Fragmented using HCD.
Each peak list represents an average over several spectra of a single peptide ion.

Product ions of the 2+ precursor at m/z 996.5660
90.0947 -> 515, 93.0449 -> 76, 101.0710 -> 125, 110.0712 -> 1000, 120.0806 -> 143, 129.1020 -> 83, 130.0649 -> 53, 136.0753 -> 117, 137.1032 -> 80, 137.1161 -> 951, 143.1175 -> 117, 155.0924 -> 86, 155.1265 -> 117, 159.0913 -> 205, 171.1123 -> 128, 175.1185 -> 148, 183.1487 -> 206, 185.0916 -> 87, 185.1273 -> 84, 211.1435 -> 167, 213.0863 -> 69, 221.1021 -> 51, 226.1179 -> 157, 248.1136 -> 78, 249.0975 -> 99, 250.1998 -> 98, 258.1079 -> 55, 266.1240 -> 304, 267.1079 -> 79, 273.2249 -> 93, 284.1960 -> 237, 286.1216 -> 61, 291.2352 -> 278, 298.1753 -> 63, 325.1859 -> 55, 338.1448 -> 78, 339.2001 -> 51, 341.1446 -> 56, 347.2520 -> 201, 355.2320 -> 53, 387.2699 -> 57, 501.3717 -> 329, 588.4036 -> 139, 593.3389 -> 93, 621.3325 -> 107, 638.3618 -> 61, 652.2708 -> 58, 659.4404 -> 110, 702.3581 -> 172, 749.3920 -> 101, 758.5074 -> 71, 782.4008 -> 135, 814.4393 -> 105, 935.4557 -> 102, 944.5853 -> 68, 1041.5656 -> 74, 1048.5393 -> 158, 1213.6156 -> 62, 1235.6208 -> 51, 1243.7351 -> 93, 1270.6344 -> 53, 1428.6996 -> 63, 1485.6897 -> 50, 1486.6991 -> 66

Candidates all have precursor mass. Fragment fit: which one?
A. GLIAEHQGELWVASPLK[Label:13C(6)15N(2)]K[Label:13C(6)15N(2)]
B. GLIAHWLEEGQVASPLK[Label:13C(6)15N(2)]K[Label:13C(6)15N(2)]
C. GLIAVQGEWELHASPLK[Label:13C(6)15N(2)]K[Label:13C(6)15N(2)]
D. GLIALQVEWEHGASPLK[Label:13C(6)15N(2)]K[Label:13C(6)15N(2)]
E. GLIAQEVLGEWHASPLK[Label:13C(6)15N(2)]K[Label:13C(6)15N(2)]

A, i.e. GLIAEHQGELWVASPLK[Label:13C(6)15N(2)]K[Label:13C(6)15N(2)].

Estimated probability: 99%
Annotation:
| m/z | ion |
|---|---|
| 101.07 | imm Q |
| 110.07 | imm H |
| 137.12 | y1-H2O |
| 143.12 | a2 |
| 155.13 | y1 |
| 159.09 | imm W |
| 171.11 | b2 |
| 273.22 | y2-H2O |
| 284.20 | b3 |
| 291.24 | y2 |
| 298.18 | SPL internal |
| 338.14 | AEH internal |
| 347.25 | PLK[Label:13C(6)15N(2)] internal |
| 355.23 | b4 |
| 501.37 | y4 |
| 588.40 | y5 |
| 593.34 | a6 |
| 621.33 | b6 |
| 659.44 | y6 |
| 749.39 | b7 |
| 758.51 | y7 |
| 935.46 | b9 |
| 944.59 | y8 |
| 1048.54 | b10 |
| 1243.74 | y11 |